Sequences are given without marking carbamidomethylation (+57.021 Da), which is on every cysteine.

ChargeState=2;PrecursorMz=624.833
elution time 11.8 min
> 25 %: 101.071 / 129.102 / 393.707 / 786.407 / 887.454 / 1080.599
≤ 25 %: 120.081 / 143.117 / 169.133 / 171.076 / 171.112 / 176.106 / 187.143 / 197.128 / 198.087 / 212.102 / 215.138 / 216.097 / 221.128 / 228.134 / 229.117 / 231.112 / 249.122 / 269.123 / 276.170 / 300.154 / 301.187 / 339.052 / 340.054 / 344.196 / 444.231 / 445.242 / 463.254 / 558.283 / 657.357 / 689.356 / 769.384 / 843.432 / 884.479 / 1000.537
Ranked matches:
1. FTITPGSEQIR (90%)
Formula: C55H89N15O18
Theoretical neutral mass: 1247.6510 Da
Bond coverage: 4 of 10
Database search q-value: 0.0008
Species: Dictyostelium discoideum
Explained peaks:
689.356 → y6
786.407 → y7 +P
393.707 → y7(2+)
887.454 → y8 +T
444.231 → y8(2+)
1000.537 → y9 +I
249.122 → b2 +FT
463.254 → b4 +IT
769.384 → y7-NH3
231.112 → b2-H2O
344.196 → b3-H2O
445.242 → b4-H2O
221.128 → a2
187.143 → int TI-CO
197.128 → int TI-H2O
215.138 → int TI
101.071 → immonium Q
120.081 → immonium F

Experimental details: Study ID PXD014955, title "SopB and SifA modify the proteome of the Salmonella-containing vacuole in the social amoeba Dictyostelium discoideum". Species listed for the study: Dictyostelium discoideum and Salmonella enterica subsp. enterica serovar Typhimurium str. 14028S. The study asks how the Salmonella Typhimurium effectors SopB and SifA remodel the Salmonella-containing vacuole in the amoeba Dictyostelium discoideum. Fractions enriched in the vacuoles were isolated from amoebae infected with wild-type, sopB or sifA bacteria and analysed by gel-fractionated shotgun proteomics. Peptides were generated by digestion with trypsin. Instrument and fragmentation method: Q Exactive, HCD.